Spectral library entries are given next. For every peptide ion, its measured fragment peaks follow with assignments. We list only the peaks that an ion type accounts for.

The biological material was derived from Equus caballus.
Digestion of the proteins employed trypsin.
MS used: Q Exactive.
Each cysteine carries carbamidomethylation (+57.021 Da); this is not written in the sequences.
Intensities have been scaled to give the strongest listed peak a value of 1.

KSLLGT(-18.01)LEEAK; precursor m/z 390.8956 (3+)
130.087 : 0.759 "y1-NH3" | 147.113 : 0.919 "y1" | 169.134 : 0.135 "internal T(-18.01)L-CO" | 171.113 : 0.097 "internal LG"
197.129 : 0.103 "internal T(-18.01)L" | 198.124 : 0.093 "b2-H2O" | 199.108 : 0.175 "b2-NH3" | 200.140 : 0.198 "y2-H2O"
201.124 : 0.468 "y2-NH3" | 218.150 : 1.000 "y2" | 231.098 : 0.074 "internal EE-CO" | 241.082 : 0.180 "internal EE-H2O"
254.150 : 0.141 "internal LGT(-18.01)" | 259.093 : 0.152 "internal EE" | 312.192 : 0.222 "b3-NH3" | 329.182 : 0.554 "y3-H2O"
329.217 : 0.179 "b3" | 347.193 : 0.209 "y3" | 383.193 : 0.097 "internal GT(-18.01)LE" | 425.275 : 0.060 "b4-NH3"
458.225 : 0.454 "y4-H2O" | 476.236 : 0.405 "y4" | 499.324 : 0.089 "b5" | 589.319 : 0.102 "y5"
667.450 : 0.156 "a7" | 695.444 : 0.066 "b7" | 729.378 : 0.233 "y7" | 842.463 : 0.142 "y8"
Confidence: fairly confident, 90%

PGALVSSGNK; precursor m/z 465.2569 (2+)
130.086 : 0.207 "y1-NH3" | 147.113 : 0.224 "y1" | 155.082 : 0.941 "b2" | 198.124 : 0.102 "a3"
226.119 : 1.000 "b3" | 242.150 : 0.176 "internal GAL" | 311.208 : 0.229 "a4" | 318.177 : 0.120 "y3"
339.202 : 0.198 "b4" | 405.209 : 0.190 "y4" | 492.242 : 0.322 "y5" | 591.312 : 0.220 "y6"
704.393 : 0.117 "y7" | 832.453 : 0.245 "y9"
Confidence: confident, 99%

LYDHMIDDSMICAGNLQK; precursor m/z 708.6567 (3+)
130.086 : 0.291 "y1-NH3" | 133.043 : 0.404 "immonium C(cam)" | 136.076 : 0.368 "immonium Y" | 147.113 : 0.388 "y1"
172.072 : 0.187 "internal GN" | 204.080 : 0.228 "internal CA-CO" | 225.099 : 0.098 "internal DH-CO" | 228.134 : 0.104 "internal NL"
232.075 : 0.223 "internal CA" | 242.150 : 0.145 "internal LQ" | 243.109 : 0.222 "internal AGN" | 249.160 : 0.120 "a2"
253.093 : 0.130 "internal DH" | 257.161 : 0.309 "y2-H2O" | 258.145 : 0.538 "y2-NH3" | 269.107 : 0.085 "internal HM"
274.122 : 0.092 "internal IC" | 275.171 : 0.293 "y2" | 285.156 : 0.201 "internal GNL" | 289.097 : 0.119 "internal CAG"
356.193 : 0.183 "internal NLQ" | 384.133 : 0.137 "internal DHM" | 388.255 : 0.271 "y3" | 403.139 : 0.237 "internal CAGN"
497.217 : 0.127 "internal DHMI" | 501.245 : 0.152 "a4" | 502.297 : 0.108 "y4" | 529.240 : 0.298 "b4"
542.293 : 0.086 "y5-NH3" | 547.197 : 0.121 "internal YDHM" | 559.321 : 0.507 "y5" | 630.358 : 0.596 "y6"
632.286 : 0.114 "a5" | 660.282 : 0.497 "b5" | 773.364 : 0.468 "b6" | 790.388 : 1.000 "y7"
888.393 : 0.177 "b7" | 903.472 : 0.243 "y8" | 1003.420 : 0.175 "b8" | 1072.443 : 0.387 "b9-H2O"
1090.453 : 0.407 "b9" | 1203.480 : 0.219 "b10-H2O" | 1221.490 : 0.151 "b10"
Confidence: confident, 99%